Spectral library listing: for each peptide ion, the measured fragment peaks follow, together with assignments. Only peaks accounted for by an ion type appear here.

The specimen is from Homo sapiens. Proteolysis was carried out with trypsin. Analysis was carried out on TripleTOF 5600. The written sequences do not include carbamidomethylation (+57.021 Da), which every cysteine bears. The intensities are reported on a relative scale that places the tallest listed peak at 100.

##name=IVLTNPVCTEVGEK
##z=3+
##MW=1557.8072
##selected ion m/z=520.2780
86.097 20% "imm(L/I)"
185.164 14% "a2"
197.129 9% "PV internal"
213.160 25% "b2"
276.156 7% "y2"
326.250 7% "b3"
333.177 11% "y3"
411.694 8% "y7++"
523.322 22% "b5-H2O"
541.337 37% "b5"
561.277 7% "y5"
662.339 7% "y6"
804.346 9% "y7-H2O"
805.345 14% "y7-NH3"
822.381 100% "y7"
1018.506 16% "y9"
//
Confidence in the match: firm, 99%